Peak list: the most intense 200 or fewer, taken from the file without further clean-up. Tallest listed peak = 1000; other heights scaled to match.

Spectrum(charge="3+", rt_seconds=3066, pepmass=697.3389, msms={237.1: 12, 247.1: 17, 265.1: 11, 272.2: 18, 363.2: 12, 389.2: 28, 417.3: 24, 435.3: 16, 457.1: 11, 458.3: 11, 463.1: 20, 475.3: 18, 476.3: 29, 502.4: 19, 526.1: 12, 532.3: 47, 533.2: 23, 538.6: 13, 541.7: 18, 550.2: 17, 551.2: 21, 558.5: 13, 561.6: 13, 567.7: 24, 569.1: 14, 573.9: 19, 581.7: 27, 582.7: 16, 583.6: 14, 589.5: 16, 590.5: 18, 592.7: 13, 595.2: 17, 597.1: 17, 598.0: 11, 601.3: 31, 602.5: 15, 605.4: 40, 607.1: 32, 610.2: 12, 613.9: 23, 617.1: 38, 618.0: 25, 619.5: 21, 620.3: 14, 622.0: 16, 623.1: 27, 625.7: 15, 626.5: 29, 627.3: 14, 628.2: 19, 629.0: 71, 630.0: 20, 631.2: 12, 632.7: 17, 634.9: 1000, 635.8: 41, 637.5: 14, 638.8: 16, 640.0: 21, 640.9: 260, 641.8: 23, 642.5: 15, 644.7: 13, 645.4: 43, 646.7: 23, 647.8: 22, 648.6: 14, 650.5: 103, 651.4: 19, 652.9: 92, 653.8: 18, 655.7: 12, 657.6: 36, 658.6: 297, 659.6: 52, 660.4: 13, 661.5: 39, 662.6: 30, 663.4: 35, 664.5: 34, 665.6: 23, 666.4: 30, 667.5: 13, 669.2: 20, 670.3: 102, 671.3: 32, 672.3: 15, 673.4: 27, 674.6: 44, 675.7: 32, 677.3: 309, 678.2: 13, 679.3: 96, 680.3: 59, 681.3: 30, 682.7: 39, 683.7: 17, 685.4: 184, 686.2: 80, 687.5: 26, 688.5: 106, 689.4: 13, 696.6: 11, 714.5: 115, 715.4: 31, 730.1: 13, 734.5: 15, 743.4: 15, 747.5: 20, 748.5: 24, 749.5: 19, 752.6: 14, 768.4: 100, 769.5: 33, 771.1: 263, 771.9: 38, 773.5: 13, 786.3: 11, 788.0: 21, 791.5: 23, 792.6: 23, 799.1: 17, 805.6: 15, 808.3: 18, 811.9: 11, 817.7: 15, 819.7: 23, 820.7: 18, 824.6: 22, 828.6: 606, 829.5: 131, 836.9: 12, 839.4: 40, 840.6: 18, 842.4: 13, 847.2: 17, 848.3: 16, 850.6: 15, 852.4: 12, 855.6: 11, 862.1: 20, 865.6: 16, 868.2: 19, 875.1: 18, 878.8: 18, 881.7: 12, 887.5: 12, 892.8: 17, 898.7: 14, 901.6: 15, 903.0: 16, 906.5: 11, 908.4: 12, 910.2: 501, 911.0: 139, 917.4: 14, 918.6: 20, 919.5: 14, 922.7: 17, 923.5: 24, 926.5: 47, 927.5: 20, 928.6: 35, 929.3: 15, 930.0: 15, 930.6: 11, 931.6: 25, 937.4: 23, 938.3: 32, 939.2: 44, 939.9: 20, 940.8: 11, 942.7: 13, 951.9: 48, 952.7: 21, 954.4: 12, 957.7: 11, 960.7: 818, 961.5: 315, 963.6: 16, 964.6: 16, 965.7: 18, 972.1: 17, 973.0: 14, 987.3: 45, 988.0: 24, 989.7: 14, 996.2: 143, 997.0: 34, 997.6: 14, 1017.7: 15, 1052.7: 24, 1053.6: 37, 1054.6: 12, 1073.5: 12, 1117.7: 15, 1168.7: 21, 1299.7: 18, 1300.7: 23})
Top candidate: VATYDLKPEM[Oxidation]SAYELTDK
Chance of being right: 99%
Could also be: nothing close
Modifications: oxidation on M10 | Formula: C92H144N20O33S | Monoisotopic mass: 2088.9925 Da | Mass error: +1.1 ppm | Share of listed intensity explained: 46% | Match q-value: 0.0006 | From protein: 2,3-bisphosphoglycerate-independent phosphoglycerate mutase (gpmI, Q181T7) | Measured neutral mass: 2088.995 Da | Stretches of unproven order: P8-M10, L15-K18
Peak annotations: 634.9 -> y16-H2O 3+, 960.7 -> y16 2+, 828.6 -> y14 2+, 910.2 -> y15 2+, 771.1 -> y13 2+, 640.9 -> y16 3+, 996.2 -> y17 2+, 714.5 -> y12 2+, 650.5 -> y11 2+, 768.4 -> y6, 652.9 -> b12-H2O 2+, 926.5 -> y8, 532.3 -> b5-H2O, 839.4 -> y7, 605.4 -> y5, 663.4 -> b6, 769.5 -> y6 iso1, 476.3 -> y4, 417.3 -> b4-H2O, 791.5 -> b7, 927.5 -> y8 iso1, 840.6 -> y7 iso1

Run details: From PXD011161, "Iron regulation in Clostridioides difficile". Organism: Clostridioides difficile 050-P50-2011. The peptides come from proteins digested with trypsin. Instrument: LTQ Orbitrap Elite; fragmentation: CID. Fragment tolerance: 0.5 m/z.